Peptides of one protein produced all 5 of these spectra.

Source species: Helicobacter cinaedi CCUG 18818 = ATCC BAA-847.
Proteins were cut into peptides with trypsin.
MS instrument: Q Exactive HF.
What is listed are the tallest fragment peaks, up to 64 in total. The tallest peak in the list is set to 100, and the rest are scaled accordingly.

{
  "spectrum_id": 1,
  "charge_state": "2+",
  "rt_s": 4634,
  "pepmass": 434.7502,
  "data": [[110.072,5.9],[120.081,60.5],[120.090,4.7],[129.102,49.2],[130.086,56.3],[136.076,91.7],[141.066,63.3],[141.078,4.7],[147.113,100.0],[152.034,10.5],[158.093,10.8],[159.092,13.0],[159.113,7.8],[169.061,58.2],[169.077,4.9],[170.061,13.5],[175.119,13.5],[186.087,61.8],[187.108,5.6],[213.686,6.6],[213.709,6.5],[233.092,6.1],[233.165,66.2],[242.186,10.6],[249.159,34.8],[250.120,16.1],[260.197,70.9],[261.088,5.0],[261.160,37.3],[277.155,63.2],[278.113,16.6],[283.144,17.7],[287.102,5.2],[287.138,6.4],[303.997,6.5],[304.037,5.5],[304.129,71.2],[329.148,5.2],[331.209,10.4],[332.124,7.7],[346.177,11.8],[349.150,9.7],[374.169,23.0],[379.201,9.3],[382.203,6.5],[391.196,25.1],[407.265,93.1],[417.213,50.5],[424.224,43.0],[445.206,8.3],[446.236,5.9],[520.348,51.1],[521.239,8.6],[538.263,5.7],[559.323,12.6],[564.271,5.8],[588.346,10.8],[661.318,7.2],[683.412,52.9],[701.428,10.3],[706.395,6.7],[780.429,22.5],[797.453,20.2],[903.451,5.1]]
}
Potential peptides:
1) ANYLFIK (prob. 0.99)
Peak identities:
120.081: immonium F
129.102: y1-H2O
130.086: y1-NH3
136.076: immonium Y
147.113: y1
158.093: a2
169.061: b2-NH3
186.087: b2
233.165: LF-CO internal
242.186: y2-H2O
249.159: YL-CO internal
250.120: NY-CO internal
260.197: y2
261.160: LF internal
277.155: YL internal
278.113: NY internal
332.124: b3-NH3
349.150: b3
391.196: NYL internal
407.265: y3
424.224: YLF internal
445.206: b4-NH3
520.348: y4
538.263: NYLF internal
683.412: y5
780.429: y6-NH3
797.453: y6

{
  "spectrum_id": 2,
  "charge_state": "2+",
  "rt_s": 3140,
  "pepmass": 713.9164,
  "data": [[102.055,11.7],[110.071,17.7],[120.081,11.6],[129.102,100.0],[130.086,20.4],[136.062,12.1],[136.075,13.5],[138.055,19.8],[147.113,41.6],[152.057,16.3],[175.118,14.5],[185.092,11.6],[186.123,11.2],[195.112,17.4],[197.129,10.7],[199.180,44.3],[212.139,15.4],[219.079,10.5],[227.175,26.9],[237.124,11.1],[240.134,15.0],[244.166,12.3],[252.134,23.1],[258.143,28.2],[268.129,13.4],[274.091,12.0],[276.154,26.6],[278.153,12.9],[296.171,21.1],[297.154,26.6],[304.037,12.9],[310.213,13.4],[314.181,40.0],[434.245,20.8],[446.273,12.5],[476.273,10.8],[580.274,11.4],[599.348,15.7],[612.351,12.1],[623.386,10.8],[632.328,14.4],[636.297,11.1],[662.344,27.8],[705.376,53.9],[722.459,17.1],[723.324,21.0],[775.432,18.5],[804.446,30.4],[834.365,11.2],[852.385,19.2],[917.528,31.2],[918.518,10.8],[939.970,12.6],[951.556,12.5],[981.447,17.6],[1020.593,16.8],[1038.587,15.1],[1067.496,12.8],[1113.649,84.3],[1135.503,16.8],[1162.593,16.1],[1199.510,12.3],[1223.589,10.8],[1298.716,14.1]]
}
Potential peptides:
1) KGQPVLVGTASIEK (prob. 0.99)
Peak identities:
102.055: immonium E
129.102: y1-H2O
130.086: y1-NH3
147.113: y1
186.123: b2
197.129: PV internal
258.143: y2-H2O
276.154: y2
296.171: b3-H2O
297.154: b3-NH3
310.213: PVL internal
314.181: b3
476.273: y4
612.351: y12-H2O²⁺
623.386: b6
705.376: y7
722.459: b7
804.446: y8
917.528: y9
951.556: b10
1020.593: b11-H2O
1038.587: b11
1113.649: y11
1298.716: y13

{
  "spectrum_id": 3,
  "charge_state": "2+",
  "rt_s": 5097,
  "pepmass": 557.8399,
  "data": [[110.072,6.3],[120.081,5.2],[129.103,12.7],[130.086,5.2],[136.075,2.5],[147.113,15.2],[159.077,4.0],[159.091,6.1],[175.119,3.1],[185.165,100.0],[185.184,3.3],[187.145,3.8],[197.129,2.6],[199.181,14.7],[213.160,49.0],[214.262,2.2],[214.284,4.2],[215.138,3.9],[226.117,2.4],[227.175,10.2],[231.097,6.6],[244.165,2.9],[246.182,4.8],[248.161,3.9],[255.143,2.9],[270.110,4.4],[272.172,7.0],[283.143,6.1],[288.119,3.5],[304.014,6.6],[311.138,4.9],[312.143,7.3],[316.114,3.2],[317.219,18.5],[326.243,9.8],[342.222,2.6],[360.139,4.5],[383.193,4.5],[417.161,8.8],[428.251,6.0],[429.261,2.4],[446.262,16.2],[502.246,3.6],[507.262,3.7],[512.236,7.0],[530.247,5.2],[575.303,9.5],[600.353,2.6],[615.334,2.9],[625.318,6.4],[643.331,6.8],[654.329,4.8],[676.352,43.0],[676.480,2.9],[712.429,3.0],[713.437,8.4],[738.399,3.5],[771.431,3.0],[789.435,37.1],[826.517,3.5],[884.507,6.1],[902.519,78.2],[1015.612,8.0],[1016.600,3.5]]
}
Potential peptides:
1) VILLTEEGIK (prob. 0.99)
Peak identities:
129.103: y1-H2O
130.086: y1-NH3
147.113: y1
185.165: a2
187.145: LT-CO internal
197.129: LT-H2O internal
199.181: IL-CO internal
213.160: b2
215.138: LT internal
227.175: IL internal
231.097: TE internal
316.114: EEG internal
317.219: y3
326.243: b3
360.139: TEE internal
417.161: TEEG internal
428.251: y4-H2O
446.262: y4
575.303: y5
676.352: y6
771.431: y7-H2O
789.435: y7
884.507: y8-H2O
902.519: y8
1015.612: y9

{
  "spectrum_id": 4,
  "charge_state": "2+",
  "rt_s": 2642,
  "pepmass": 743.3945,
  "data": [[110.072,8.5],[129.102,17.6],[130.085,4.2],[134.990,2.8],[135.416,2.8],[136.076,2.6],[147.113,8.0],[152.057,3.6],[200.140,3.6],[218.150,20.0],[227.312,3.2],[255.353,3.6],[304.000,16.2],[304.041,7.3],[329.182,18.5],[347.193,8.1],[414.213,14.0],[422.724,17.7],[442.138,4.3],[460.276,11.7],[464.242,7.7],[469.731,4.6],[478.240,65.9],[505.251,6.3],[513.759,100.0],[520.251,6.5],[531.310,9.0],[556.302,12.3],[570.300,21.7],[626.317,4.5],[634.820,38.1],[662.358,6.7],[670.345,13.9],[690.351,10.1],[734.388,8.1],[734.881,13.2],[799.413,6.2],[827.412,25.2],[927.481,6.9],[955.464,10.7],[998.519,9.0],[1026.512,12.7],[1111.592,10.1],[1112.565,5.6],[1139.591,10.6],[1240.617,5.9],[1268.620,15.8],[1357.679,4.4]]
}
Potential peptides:
1) RFSEGLHQAIEAK (prob. 0.99)
Peak identities:
110.072: immonium H
129.102: y1-H2O
130.085: y1-NH3
147.113: y1
200.140: y2-H2O
218.150: y2
329.182: y3-H2O
347.193: y3
414.213: b7²⁺
460.276: y4
469.731: b8-NH3²⁺
478.240: b8²⁺
505.251: b9-NH3²⁺
513.759: b9²⁺
520.251: b4
531.310: y5
570.300: b10²⁺
626.317: b11-NH3²⁺
634.820: b11²⁺
662.358: a6
670.345: b12²⁺
690.351: b6
734.388: precursor-H2O²⁺
734.881: precursor-NH3²⁺
827.412: b7
927.481: a8
955.464: b8
998.519: a9
1026.512: b9
1111.592: a10
1139.591: b10
1268.620: b11

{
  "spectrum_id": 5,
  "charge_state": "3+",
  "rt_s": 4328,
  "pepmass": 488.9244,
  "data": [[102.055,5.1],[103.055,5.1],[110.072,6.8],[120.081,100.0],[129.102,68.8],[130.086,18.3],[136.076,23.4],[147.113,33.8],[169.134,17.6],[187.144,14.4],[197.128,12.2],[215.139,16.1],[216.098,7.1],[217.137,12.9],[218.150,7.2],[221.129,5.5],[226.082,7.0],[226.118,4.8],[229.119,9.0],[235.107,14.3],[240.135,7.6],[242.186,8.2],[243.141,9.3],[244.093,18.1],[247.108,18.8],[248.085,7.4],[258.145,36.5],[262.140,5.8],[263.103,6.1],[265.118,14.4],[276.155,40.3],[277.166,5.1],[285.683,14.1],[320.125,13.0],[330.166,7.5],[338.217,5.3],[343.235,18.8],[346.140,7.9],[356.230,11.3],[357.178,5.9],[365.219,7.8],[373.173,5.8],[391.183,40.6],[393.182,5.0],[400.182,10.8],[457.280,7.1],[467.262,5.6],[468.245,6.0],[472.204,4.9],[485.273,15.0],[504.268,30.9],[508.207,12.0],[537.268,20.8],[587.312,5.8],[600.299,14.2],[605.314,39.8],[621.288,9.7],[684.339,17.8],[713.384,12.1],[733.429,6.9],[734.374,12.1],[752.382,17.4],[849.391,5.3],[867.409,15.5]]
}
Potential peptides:
1) LKNEIDFTIDEK (prob. 0.99)
Peak identities:
102.055: immonium E
120.081: immonium F
129.102: y1-H2O
130.086: y1-NH3
147.113: y1
187.144: TI-CO internal
197.128: TI-H2O internal
215.139: TI internal
216.098: NE-CO internal
226.082: NE-H2O internal
229.119: ID internal
235.107: DF-CO internal
242.186: b2
243.141: b4²⁺
244.093: NE internal
258.145: y2-H2O
263.103: DF internal
276.155: y2
330.166: TID internal
338.217: b3-H2O
356.230: b3
357.178: NEI internal
373.173: y3-H2O
391.183: y3
457.280: a4
467.262: b4-H2O
468.245: b4-NH3
472.204: NEID internal
485.273: b4
504.268: y4
605.314: y5
713.384: b6
734.374: y6-H2O
752.382: y6
849.391: y7-H2O
867.409: y7

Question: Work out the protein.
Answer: Protein translocase subunit SecA (secA, A0AAI8MM41).

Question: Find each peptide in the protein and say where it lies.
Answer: LKNEIDFTIDEK (248-259), VILLTEEGIK (262-271), ANYLFIK (300-306), RFSEGLHQAIEAK (332-344), KGQPVLVGTASIEK (432-445).

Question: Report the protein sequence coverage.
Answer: Coverage by residue: 56 of 851 (7%).